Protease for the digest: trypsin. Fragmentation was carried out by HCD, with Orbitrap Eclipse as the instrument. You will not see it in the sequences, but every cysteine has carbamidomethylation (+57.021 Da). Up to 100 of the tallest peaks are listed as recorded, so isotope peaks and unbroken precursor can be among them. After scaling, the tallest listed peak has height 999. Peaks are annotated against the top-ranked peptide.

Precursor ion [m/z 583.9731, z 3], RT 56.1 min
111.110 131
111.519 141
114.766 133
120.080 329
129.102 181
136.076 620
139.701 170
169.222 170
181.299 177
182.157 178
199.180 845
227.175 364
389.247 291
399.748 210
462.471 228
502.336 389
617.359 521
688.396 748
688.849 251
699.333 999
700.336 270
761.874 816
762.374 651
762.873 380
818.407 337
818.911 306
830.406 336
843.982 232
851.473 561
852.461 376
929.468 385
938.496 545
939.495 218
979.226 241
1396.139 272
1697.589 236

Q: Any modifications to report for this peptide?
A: Nope.

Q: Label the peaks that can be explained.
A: imm Y at 136.076 | internal LI-CO at 199.180 | internal LI at 227.175 | y3 at 389.247 | y4 at 502.336 | y5 at 617.359 | y6 at 688.396 | b6 at 699.333 | b6 M+1 at 700.336 | y7 at 851.473 | y8 at 938.496 | y8 M+1 at 939.495

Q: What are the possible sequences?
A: {"RNAWGNLSYADLITR": 0.99}

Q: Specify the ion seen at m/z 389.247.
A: The peak at m/z 389.247 is y3: the last 3 residues (ITR), charge 1+.

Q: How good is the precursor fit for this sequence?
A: Expected m/z 583.9725; deviation +0.9 ppm.